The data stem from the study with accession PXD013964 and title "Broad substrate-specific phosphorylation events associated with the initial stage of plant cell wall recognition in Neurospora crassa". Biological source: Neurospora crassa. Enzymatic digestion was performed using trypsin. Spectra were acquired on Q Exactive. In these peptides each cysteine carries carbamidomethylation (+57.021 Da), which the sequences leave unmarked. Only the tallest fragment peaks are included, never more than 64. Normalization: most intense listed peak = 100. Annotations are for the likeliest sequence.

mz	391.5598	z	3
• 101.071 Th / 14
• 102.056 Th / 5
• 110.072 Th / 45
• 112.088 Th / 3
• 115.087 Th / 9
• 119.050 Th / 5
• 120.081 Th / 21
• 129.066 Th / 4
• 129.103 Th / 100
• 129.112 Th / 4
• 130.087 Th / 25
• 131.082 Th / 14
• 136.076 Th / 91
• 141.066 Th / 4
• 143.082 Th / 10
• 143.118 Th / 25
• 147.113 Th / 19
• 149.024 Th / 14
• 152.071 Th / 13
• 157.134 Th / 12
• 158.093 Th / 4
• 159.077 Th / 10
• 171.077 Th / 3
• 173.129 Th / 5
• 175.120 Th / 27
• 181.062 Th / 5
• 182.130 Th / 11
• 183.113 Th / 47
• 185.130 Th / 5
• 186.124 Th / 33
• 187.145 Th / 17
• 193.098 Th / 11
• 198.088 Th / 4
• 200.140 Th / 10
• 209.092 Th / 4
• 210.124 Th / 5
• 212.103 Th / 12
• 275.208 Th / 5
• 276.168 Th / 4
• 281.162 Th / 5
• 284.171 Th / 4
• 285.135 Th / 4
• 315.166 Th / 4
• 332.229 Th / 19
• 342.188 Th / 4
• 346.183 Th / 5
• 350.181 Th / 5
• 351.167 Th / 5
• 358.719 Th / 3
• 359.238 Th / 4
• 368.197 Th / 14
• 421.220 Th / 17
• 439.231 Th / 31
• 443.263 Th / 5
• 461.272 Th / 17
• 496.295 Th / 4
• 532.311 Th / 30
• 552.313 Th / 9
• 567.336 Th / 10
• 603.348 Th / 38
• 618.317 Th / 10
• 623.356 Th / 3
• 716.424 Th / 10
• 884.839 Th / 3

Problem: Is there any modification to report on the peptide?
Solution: No, none to report.

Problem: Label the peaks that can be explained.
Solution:
a1	101.071
E immonium	102.056
y1-H2O	129.103
y1-NH3	130.087
y1	147.113
a2	200.140
b2-H2O	210.124
y2	275.208
b3-H2O	281.162
internal-EGK	315.166
y3	332.229
y7²⁺	358.719
b4-H2O	368.197
b5-H2O	439.231
y4-H2O	443.263
y4	461.272
y5	532.311
b6-H2O	552.313
y6	603.348
b7-H2O	623.356
y7	716.424

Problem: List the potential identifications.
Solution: QVASALAAEGKK (near certain)

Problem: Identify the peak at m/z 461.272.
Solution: The peak at m/z 461.272 comes from y4, that is, the last 4 residues (EGKK), charge 1+.

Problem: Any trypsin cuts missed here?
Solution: The count is 1, after K11.